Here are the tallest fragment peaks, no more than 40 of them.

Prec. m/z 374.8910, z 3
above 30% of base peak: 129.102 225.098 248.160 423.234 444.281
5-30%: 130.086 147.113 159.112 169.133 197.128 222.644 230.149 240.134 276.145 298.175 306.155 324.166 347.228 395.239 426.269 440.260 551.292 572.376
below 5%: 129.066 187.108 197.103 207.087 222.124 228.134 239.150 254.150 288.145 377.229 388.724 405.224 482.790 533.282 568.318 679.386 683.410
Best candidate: HSVVQKPVTK [99%]
Modifications: none; Theoretical neutral mass: 1121.6557 Da; Precursor error: -4.0 ppm; Intensity explained: 87%; Cleavages seen: 8 of 9; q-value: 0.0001; Protein: Putative rRNA methyltransferase (AXG93_1774s1070, A0A176W1Q6); Protein positions: 705-714; Organism: Marchantia polymorpha; Measured neutral mass: 1121.651 Da; Residues whose order the peaks leave open: H1-S2
Fragment matches: 129.10 -> y1-H2O, 130.09 -> y1-NH3, 147.11 -> y1, 159.11 -> internal-SV-CO, 169.13 -> internal-PV-CO, 187.11 -> internal-SV, 197.10 -> a2, 197.13 -> internal-PV, 207.09 -> b2-H2O, 222.64 -> y4++, 225.10 -> b2, 228.13 -> internal-VQ, 230.15 -> y2-H2O, 248.16 -> y2, 298.18 -> internal-PVT, 306.16 -> b3-H2O, 324.17 -> b3, 347.23 -> y3, 388.72 -> b7++, 395.24 -> a4, 405.22 -> b4-H2O, 423.23 -> b4, 426.27 -> y4-H2O, 444.28 -> y4, 533.28 -> b5-H2O, 551.29 -> b5, 572.38 -> y5, 679.39 -> b6, 683.41 -> y6-NH3

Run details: Species of origin: Marchantia polymorpha. The digest was prepared with trypsin. Mass spectrometer Orbitrap Exploris 480, fragmentation HCD.